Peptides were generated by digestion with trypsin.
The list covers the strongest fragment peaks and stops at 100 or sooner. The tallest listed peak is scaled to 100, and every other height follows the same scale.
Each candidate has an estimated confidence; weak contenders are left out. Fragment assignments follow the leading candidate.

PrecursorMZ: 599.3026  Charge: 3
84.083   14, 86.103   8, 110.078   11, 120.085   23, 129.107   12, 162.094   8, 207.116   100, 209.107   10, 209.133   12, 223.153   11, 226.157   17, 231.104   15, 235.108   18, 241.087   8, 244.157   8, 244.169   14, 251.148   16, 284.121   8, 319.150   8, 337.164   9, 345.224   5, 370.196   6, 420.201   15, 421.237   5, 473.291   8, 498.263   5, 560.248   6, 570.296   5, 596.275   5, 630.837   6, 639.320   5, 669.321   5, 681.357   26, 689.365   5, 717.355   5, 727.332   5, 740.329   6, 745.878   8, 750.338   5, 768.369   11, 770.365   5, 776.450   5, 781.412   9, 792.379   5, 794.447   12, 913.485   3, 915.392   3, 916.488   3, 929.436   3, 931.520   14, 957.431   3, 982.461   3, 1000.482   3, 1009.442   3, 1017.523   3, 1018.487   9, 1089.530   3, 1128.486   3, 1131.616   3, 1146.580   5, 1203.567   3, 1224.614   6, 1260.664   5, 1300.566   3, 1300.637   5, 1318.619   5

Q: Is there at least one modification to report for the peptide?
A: No, there is none to report.

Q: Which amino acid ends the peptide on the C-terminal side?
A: K = lysine.

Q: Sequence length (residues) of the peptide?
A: 16 amino acid residues.

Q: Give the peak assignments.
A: 244.169: y2; 681.357: y6; 794.447: y7; 931.520: y8; 1131.616: y10; 1260.664: y11; 630.837: y11^2+; 745.878: y13^2+; 781.412: y14^2+; 235.108: b2; 776.450: y7-18; 913.485: y8-18; 717.355: b13-18^2+; 768.369: b14-17^2+; 207.116: a2; 223.153: internal-LH-28; 251.148: internal-LH

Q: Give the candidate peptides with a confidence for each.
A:
#1 SFATEESLHLHAQTPK: 99%

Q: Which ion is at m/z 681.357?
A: The signal at m/z 681.357 is annotated y6: the last 6 residues (HAQTPK), charge 1+.

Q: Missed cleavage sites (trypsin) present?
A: None present.